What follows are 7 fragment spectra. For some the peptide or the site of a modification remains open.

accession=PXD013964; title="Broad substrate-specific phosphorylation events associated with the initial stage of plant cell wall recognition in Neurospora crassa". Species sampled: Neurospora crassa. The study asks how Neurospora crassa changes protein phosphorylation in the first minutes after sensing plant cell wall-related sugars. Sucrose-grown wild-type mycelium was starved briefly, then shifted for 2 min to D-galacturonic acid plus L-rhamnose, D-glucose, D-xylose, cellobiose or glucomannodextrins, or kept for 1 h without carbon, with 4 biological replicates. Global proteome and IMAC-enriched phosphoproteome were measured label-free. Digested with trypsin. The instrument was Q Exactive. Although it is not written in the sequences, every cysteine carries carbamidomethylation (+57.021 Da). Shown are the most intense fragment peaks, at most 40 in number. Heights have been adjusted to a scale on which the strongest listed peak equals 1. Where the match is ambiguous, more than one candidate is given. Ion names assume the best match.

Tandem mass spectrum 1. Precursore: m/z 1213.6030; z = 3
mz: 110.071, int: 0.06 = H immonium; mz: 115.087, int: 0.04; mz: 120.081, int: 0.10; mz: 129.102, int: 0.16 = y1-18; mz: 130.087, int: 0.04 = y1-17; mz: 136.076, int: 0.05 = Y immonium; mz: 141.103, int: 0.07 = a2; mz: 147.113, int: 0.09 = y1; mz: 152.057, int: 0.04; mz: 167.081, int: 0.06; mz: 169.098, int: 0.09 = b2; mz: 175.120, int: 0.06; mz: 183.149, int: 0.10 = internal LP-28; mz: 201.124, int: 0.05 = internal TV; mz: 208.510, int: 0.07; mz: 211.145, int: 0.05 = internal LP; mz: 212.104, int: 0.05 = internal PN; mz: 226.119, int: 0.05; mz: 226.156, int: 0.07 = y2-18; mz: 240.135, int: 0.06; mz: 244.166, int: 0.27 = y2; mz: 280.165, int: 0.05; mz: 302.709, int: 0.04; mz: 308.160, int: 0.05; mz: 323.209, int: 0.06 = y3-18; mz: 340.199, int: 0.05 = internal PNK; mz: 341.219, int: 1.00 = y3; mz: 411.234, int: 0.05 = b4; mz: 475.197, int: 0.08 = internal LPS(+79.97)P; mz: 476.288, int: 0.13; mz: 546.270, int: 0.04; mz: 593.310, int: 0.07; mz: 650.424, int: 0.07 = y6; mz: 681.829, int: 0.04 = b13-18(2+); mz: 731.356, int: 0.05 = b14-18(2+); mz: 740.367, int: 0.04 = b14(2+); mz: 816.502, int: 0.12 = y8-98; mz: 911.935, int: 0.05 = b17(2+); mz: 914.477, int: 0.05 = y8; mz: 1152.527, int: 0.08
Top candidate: APNKPEGHYGIDTVVEDMNATSIATLPS(+79.97)PIVPPK - 0.90
Calculated mass: 3637.7739 Da | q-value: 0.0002 | Species: Neurospora crassa | Order not shown by the fragments: A1-P2, N3-K4, P5-V14, V15-D17, M18-L26, P27-S28, P29-V31

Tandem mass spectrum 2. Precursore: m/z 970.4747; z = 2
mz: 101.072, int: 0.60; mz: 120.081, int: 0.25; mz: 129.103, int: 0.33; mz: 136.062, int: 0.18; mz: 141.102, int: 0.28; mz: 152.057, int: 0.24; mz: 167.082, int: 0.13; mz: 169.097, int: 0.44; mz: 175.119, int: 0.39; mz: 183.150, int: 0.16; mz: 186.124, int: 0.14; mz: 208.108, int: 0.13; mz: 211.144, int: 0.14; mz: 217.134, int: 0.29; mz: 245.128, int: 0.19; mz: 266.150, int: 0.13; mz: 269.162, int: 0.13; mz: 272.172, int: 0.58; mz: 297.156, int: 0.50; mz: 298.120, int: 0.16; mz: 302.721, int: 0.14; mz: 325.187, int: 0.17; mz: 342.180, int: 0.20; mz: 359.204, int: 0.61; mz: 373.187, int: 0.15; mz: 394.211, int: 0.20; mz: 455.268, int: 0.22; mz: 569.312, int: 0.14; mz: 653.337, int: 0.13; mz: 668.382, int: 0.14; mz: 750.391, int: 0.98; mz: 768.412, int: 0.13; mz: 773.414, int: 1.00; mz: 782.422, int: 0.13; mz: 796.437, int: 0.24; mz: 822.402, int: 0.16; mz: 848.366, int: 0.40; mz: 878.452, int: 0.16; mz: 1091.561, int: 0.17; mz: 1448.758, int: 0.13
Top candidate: no reliable match

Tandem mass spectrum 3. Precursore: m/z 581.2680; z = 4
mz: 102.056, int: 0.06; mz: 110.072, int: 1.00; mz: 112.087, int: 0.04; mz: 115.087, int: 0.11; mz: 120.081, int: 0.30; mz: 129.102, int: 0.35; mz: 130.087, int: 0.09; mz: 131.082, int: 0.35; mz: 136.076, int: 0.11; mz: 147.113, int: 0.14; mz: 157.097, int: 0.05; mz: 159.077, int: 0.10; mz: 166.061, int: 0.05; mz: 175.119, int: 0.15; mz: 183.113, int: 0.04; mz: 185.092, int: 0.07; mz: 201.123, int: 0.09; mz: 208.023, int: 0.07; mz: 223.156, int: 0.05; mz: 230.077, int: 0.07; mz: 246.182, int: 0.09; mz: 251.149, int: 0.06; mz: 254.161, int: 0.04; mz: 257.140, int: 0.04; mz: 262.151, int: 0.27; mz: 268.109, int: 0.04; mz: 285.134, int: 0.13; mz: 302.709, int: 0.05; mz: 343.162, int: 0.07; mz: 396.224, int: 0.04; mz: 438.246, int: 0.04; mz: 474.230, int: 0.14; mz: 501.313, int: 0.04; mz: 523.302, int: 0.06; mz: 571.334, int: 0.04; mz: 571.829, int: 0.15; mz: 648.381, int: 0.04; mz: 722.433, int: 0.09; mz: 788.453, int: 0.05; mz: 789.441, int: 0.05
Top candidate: no reliable match

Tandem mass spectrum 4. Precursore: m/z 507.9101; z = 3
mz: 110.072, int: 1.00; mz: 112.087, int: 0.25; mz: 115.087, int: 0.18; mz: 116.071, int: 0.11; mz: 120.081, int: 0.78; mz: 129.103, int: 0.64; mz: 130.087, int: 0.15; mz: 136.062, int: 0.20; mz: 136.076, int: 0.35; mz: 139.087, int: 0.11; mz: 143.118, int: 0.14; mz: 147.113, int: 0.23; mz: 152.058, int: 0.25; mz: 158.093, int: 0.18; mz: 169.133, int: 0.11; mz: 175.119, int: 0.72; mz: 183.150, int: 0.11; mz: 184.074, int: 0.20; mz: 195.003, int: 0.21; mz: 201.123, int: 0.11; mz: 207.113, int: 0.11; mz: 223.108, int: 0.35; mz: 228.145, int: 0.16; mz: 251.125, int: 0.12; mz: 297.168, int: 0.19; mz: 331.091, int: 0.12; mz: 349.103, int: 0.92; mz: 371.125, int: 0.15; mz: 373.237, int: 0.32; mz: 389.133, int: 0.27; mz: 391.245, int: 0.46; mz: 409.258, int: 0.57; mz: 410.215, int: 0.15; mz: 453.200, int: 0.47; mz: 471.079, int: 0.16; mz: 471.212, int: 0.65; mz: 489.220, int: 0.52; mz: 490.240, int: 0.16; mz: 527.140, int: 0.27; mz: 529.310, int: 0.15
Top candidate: unidentified

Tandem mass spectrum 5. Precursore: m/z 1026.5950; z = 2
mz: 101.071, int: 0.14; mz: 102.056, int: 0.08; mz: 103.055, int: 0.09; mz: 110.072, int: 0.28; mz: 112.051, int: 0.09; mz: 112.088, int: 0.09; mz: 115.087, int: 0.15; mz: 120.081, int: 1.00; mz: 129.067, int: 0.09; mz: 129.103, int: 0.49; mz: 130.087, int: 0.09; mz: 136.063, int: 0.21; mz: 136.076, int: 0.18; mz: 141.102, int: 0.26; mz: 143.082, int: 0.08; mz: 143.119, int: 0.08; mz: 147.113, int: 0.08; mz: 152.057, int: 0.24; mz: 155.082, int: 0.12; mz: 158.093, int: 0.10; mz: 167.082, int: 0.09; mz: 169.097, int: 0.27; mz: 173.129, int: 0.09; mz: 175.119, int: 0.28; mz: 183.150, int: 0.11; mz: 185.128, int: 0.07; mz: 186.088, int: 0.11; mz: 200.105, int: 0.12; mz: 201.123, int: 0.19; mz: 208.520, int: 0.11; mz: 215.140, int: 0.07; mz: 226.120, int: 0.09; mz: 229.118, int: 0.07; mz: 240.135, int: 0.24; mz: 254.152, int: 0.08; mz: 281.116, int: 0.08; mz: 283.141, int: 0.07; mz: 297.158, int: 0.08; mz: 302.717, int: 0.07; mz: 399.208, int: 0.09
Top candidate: unassigned

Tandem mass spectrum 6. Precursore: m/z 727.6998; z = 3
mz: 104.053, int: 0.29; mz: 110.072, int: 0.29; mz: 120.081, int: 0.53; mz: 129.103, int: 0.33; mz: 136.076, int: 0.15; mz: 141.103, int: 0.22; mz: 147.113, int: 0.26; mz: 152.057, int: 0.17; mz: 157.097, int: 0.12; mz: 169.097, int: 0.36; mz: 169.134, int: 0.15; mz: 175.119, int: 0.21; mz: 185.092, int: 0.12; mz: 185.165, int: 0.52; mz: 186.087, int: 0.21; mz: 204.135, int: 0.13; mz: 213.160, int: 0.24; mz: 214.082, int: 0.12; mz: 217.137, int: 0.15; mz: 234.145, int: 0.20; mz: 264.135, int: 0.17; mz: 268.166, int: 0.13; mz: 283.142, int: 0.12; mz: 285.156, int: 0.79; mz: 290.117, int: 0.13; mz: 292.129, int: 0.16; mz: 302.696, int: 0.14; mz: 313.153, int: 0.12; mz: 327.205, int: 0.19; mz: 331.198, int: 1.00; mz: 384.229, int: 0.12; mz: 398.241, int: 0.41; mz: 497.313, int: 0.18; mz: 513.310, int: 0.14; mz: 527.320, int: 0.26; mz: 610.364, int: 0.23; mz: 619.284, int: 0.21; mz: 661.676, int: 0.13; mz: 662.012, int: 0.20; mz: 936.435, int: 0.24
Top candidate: unknown

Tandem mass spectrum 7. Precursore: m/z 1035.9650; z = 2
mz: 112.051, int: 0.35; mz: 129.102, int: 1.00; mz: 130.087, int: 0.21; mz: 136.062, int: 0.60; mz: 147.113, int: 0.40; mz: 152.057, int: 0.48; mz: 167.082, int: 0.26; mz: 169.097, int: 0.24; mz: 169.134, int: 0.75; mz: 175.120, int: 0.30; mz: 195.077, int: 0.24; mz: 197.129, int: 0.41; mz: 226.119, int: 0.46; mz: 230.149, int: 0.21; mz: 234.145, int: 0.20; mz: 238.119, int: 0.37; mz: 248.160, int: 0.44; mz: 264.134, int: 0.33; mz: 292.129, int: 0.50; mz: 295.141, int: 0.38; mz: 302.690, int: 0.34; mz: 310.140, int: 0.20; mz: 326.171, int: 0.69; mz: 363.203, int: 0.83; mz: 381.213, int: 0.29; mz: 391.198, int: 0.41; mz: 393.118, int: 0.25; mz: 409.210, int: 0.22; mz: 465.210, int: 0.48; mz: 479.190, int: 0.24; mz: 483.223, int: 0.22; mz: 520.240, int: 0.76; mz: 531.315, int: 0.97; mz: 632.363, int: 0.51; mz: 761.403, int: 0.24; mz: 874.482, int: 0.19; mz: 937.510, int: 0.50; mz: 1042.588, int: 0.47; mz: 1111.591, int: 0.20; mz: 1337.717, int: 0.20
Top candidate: no peptide assigned